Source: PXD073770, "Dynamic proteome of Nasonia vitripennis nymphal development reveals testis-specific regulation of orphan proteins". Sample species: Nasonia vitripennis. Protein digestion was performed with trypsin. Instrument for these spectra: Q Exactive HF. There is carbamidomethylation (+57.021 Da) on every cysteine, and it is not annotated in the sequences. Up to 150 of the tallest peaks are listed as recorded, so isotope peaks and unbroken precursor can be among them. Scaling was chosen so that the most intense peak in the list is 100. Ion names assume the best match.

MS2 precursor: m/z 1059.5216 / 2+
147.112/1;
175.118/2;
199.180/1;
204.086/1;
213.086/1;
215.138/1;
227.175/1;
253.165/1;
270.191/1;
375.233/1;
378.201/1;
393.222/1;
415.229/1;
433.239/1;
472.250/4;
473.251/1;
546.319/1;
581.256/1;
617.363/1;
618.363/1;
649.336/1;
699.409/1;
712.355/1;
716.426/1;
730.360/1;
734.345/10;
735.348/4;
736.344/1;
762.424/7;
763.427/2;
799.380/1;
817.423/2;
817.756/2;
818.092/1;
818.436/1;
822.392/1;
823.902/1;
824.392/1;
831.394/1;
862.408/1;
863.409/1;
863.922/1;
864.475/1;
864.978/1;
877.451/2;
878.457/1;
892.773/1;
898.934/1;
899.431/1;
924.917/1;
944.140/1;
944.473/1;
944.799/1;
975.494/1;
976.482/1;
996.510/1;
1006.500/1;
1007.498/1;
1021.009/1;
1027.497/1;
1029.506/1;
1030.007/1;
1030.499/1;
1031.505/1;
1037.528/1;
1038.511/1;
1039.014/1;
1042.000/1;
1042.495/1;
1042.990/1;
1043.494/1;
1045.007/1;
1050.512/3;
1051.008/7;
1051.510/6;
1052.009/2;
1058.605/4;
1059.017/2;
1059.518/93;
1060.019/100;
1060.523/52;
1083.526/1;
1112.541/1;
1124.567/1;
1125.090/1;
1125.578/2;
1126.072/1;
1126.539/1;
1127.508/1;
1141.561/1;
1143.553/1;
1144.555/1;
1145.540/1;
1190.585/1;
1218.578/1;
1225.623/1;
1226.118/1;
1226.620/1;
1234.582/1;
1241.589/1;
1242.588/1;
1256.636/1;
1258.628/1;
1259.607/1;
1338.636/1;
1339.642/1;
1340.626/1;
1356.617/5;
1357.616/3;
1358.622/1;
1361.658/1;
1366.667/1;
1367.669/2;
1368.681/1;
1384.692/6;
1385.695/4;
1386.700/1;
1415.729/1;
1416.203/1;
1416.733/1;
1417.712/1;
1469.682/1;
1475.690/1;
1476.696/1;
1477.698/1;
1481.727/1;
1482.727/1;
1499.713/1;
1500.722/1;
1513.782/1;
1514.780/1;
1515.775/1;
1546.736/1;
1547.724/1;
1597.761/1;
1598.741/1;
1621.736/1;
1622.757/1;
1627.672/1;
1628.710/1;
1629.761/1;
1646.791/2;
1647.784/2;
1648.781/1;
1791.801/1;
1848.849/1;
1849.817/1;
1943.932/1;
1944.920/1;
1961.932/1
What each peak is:
mz,ion
175.118,y1 +R
393.222,y3 +AF
649.336,y5 +QQ
762.424,y6 +I
877.451,y7 +D
1006.500,y8 +E
1143.553,y9 +H
1256.636,y10 +L
1384.692,y11 +Q
1499.713,y12 +D
1646.791,y13 +F
823.902,y13²⁺
1848.849,y15 +SD
924.917,y15²⁺
270.191,b2 +IR
472.250,b4 +SD
734.345,b6 +FD
862.408,b7 +Q
975.494,b8 +L
1112.541,b9 +H
1241.589,b10 +E
1356.617,b11 +D
1469.682,b12 +I
1597.761,b13 +Q
799.380,b13²⁺
863.409,b14²⁺ +Q
898.934,b15²⁺ +A
1943.932,b16 +F
1126.539,y9-NH3
1366.667,y11-H2O
1367.669,y11-NH3
1481.727,y12-H2O
1629.761,y13-NH3
253.165,b2-NH3
1050.512,precursor-H2O²⁺
1051.008,precursor-NH3²⁺
1059.518,precursor²⁺
473.251,b4 iso1
735.348,b6 iso1
736.344,b6 iso2
763.427,y6 iso1
878.457,y7 iso1
899.431,b15²⁺ iso1
1007.498,y8 iso1
1051.510,precursor-NH3²⁺ iso1
1052.009,precursor-NH3²⁺ iso2
1060.019,precursor²⁺ iso1
1060.523,precursor²⁺ iso2
1144.555,y9 iso1
1242.588,b10 iso1
1357.616,b11 iso1
1358.622,b11 iso2
1368.681,y11-NH3 iso1
1385.695,y11 iso1
1386.700,y11 iso2
1482.727,y12-H2O iso1
1500.722,y12 iso1
1647.784,y13 iso1
1648.781,y13 iso2
1944.920,b16 iso1
Call: IRSDFDQLHEDIQQAFR
ID confidence: 0.99
PTMs: none
Chemical formula: C92H140N28O30
Intensity explained: 85%
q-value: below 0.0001
Source protein: H(+)-transporting two-sector ATPase (100121100, A0A7M7GEF0)
Precursor neutral mass: 2117.029 Da
Residues whose order the peaks leave open: I1-R2, S3-D4